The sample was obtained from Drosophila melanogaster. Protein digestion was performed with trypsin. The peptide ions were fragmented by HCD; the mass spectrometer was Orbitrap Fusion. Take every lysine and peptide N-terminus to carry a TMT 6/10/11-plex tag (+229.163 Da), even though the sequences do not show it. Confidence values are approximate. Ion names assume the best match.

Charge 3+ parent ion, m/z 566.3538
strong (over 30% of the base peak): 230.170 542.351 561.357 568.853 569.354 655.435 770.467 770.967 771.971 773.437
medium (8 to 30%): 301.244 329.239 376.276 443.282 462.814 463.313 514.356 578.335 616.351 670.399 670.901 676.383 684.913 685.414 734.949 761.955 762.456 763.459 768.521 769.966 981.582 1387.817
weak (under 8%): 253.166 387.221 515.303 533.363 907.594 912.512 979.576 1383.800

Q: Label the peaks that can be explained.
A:
m/z 230.170: whole tag
m/z 561.357: y3
m/z 569.354: y8-H2O²⁺
m/z 542.351: b3
m/z 773.437: y5
m/z 655.435: b4
m/z 568.853: b8²⁺
m/z 376.276: y1
m/z 443.282: b2
m/z 329.239: b1
m/z 301.244: a1
m/z 462.814: b6²⁺
m/z 514.356: a3
m/z 684.913: y10²⁺
m/z 676.383: y4
m/z 768.521: b5
m/z 912.512: y6-NH3
m/z 907.594: b6-NH3
m/z 387.221: y5²⁺

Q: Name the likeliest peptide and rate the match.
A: VNVLIRPDGQK
Confidence: firm

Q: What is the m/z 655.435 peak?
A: m/z 655.435 is b4: the first 4 residues (VNVL), charge 1+.

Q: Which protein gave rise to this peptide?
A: IP17216p (RpL23a, A1A6X4), residues 237 to 247.

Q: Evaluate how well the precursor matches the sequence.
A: Referenced to the computed m/z of 566.3540, the error is -0.3 ppm.

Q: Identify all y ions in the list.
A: y1, y3, y4, y5 and y10.